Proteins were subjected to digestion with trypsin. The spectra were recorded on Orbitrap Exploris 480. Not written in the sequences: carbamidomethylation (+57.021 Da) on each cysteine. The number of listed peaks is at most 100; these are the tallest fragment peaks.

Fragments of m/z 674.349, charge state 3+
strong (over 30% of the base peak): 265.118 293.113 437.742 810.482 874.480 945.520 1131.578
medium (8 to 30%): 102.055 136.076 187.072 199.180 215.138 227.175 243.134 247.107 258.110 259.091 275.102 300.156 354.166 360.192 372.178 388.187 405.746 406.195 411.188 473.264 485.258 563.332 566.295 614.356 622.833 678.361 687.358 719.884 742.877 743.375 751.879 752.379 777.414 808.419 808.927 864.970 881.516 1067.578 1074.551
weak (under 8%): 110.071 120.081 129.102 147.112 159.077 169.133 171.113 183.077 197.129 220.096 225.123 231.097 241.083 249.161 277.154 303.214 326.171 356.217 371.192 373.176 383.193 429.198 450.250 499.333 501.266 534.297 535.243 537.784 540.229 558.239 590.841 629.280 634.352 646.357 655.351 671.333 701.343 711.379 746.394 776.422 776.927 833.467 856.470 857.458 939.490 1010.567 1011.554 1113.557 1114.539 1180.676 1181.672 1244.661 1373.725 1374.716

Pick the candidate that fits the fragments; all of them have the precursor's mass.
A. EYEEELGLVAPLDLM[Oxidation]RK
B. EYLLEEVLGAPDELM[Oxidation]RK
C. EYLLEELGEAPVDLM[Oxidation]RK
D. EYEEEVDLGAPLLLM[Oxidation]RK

C: EYLLEELGEAPVDLM[Oxidation]RK. Totals of matched b and y ions: 7 for A, 13 for B, 22 for C and 6 for D.

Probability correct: 0.99
Assigned peaks: a2 (265.118), y7 (874.480), b2 (293.113), y7-CH4SO (810.482), y10 (1131.578), y8 (945.520), y7++ (437.742), internal LE (243.134), y8++ (473.264), y10++ (566.295), y13++ isotope (752.379), b3-H2O (388.187), y5 (678.361), y10-CH4SO (1067.578), internal LEE (372.178), internal LE-CO (215.138), y14++ isotope (808.927), y13++ (751.879), y12++ (687.358), y14++ (808.419), imm Y (136.076), internal GE (187.072), y8-CH4SO (881.516), b3 (406.195), y4 (563.332), internal EE (259.091), y11++ (622.833), internal LL-CO (199.180), a1 (102.055), internal ELG (300.156), b2-H2O (275.102), internal GEA (258.110), internal LL (227.175), y13-CH4SO++ (719.884), y13-NH3++ (743.375), y7-CH4SO++ (405.746), y15++ (864.970), y13-H2O++ (742.877), internal LEE-H2O (354.166), internal LLEE (485.258), y9 (1074.551), y11 (1244.661), internal LGEA (371.192), internal LLE (356.217), internal PV-CO (169.133), y1-H2O (129.102), y10-CH4SO++ (534.297), internal EELG (429.198), b4-H2O (501.266), y4-CH4SO (499.333), y14-CH4SO++ isotope (776.927), internal EE-CO (231.097), internal EE-H2O (241.083), y7-H2O (856.470), y11-CH4SO++ (590.841), internal PV (197.129), y7-NH3 (857.458), internal LG (171.113), y3 (450.250), internal YL (277.154), y9++ (537.784), internal YL-CO (249.161), y9-CH4SO (1010.567), internal APVD (383.193), internal LE-H2O (225.123), y12 (1373.725), y14-CH4SO++ (776.422), y10-NH3 (1114.539), y2 (303.214), internal GE-CO (159.077), y1 (147.112), y10-H2O (1113.557)